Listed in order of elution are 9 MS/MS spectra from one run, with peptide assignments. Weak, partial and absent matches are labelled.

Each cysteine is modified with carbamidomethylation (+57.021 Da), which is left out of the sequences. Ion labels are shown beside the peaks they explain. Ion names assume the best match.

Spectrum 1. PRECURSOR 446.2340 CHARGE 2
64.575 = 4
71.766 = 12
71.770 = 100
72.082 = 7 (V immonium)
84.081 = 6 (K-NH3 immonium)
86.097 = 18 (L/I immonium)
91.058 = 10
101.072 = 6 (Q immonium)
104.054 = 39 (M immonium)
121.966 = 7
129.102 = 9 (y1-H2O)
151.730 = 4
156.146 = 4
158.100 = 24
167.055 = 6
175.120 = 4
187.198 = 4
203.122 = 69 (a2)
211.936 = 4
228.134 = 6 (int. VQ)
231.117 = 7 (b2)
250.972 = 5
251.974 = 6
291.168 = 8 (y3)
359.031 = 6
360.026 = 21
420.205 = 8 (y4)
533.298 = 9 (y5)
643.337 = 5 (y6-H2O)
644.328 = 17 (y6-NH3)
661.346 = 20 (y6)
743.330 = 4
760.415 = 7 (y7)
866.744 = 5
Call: MVQLEGSK
Probability correct: 99%
Mass error: +0.3 ppm
Bonds covered: 5 of 7

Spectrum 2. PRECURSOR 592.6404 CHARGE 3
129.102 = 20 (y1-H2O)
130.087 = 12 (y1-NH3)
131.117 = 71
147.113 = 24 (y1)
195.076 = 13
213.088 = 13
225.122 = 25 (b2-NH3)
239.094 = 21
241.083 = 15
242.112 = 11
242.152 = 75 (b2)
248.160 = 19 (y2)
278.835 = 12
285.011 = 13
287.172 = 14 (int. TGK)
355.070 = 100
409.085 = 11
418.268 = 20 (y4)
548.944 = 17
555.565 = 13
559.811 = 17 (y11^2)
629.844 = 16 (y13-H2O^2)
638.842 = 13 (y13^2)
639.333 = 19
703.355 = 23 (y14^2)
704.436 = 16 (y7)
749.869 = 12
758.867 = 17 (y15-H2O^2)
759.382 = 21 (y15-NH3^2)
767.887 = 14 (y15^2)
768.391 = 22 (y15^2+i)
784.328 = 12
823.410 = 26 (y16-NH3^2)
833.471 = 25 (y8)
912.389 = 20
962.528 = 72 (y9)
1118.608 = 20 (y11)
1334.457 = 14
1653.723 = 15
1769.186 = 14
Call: IQEEGTGVEETGKGLTK
Probability correct: 99%
Mass error: +2.5 ppm
Bonds covered: 10 of 16

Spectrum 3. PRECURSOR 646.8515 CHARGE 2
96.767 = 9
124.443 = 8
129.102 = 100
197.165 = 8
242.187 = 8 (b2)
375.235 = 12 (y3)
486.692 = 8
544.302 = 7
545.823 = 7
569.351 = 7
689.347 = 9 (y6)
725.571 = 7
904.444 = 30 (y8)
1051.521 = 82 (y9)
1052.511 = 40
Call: KIFSQQADLSR
Probability correct: 90%
Mass error: -0.0 ppm
Bonds covered: 4 of 10

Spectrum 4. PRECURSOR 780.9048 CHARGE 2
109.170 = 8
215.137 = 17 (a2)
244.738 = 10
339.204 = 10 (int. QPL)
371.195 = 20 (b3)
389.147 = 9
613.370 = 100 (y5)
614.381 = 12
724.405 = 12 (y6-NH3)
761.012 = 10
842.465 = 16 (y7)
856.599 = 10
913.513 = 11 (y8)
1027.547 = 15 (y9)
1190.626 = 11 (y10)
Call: IEQYNATQPLQQK
Probability correct: 90%
Mass error: +0.4 ppm
Bonds covered: 5 of 12

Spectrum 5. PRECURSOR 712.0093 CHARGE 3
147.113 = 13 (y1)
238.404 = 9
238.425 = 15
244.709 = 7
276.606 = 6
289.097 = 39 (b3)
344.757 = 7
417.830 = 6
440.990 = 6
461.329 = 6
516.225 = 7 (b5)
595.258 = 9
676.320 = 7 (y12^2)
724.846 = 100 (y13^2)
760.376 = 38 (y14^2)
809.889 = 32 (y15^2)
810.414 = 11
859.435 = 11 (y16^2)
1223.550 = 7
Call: AGCQVVAPSDMMDGRVEAIK
Probability correct: 90%
Mass error: +2.1 ppm
Bonds covered: 7 of 19
Organism: Rattus norvegicus

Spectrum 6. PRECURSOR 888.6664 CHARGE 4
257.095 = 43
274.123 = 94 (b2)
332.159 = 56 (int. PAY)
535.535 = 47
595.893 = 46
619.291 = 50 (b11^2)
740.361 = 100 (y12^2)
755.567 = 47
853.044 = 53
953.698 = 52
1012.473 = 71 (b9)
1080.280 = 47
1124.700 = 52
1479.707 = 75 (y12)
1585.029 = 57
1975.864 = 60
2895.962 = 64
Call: LCMAALSHQPQEFPAYVEPTNDEICEAFRK
Probability correct: 60%
Could also be: another sequence or form [40%]

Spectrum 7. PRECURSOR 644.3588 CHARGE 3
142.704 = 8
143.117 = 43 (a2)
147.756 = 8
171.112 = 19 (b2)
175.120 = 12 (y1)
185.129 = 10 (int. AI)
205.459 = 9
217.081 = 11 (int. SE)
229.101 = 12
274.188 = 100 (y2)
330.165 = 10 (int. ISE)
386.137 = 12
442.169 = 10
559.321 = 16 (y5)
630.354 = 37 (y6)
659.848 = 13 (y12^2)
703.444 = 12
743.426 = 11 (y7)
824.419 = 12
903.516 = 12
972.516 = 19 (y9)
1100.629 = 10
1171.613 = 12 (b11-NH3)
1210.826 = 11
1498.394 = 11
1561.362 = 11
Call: VAISELFAKNDLAAVDVR
Probability correct: 90%
Mass error: +1.1 ppm
Bonds covered: 8 of 17
Organism: Rattus norvegicus

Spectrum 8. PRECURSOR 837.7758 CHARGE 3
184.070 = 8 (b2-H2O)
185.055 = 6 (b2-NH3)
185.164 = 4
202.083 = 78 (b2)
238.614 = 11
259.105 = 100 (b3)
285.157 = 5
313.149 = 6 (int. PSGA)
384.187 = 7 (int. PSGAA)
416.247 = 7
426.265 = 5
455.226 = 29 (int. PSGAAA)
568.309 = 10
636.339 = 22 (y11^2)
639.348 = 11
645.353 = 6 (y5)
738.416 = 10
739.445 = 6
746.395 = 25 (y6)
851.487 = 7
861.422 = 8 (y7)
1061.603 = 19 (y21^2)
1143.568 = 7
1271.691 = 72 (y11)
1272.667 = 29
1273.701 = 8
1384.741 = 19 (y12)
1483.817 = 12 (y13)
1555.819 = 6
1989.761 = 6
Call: NSGMPSGAAAIAVLPVTLDTPMNRK
Probability correct: 90%
Mass error: +2.8 ppm
Bonds covered: 9 of 24
Organism: Rattus norvegicus

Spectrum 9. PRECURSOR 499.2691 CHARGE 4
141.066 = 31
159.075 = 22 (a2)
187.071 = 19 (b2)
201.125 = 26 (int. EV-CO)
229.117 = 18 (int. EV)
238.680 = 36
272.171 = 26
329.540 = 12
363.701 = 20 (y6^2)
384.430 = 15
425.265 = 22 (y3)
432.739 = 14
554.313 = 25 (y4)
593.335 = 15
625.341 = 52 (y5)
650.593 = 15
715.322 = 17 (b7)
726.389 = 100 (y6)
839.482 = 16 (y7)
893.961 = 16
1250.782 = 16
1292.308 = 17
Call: GEDGVKEVLDILTAELHR
Probability correct: 90%
Mass error: -0.4 ppm
Bonds covered: 7 of 17
Organism: Rattus norvegicus

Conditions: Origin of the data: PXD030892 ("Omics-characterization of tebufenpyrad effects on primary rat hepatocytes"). The sample originates from Rattus norvegicus. Cells lysed in IP lysis buffer; media proteins acetone-precipitated; urea denaturation, TCEP reduction, iodoacetamide alkylation, trypsin digestion, C18 tip desalting; LC-MS/MS on Q Exactive. Recorded for this sample: treatment: vehicle (DMSO); dose: 0 µM (1% DMSO); time: 24 h. The digest was prepared with trypsin. The mass spectrometer was Q Exactive.